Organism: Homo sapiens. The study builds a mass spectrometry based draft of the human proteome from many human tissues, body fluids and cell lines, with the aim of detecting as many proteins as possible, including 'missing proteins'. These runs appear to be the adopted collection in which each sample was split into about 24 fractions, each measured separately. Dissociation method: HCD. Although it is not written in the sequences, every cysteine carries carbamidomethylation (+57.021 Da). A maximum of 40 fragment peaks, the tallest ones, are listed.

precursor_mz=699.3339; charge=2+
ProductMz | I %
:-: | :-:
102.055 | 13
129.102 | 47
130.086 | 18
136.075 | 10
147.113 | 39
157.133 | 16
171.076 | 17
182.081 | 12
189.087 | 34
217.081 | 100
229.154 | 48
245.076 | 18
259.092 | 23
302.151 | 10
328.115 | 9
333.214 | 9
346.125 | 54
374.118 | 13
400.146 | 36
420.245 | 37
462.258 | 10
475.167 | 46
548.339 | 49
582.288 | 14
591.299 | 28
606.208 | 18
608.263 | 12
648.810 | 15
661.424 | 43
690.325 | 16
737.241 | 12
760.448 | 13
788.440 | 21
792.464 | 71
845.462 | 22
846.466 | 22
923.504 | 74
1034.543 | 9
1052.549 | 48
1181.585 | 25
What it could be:
1. TDEEMMIKSSVK 99%
PTMs: none | Calculated mass: 1396.6578 Da | Intensity explained: 83% | From protein: Short/branched chain specific acyl-CoA dehydrogenase, mitochondrial (ACADSB, P45954) | Protein's organism: Homo sapiens | Measured neutral mass: 1396.653 Da
Peak assignments: 147.113 y1, 333.214 y3, 420.245 y4, 548.339 y5, 661.424 y6, 792.464 y7, 923.504 y8, 462.258 y8++, 1052.549 y9, 1181.585 y10, 591.299 y10++, 648.810 y11++, 217.081 b2, 346.125 b3, 475.167 b4, 606.208 b5, 737.241 b6, 129.102 y1-H2O, 130.086 y1-NH3, 229.154 y2-NH3, 1034.543 y9-H2O, 582.288 y10-H2O++, 328.115 b3-H2O, 189.087 a2, 690.325 p-H2O++, 245.076 internal-DE, 259.092 internal-EE, 374.118 internal-DEE, 102.055 imm E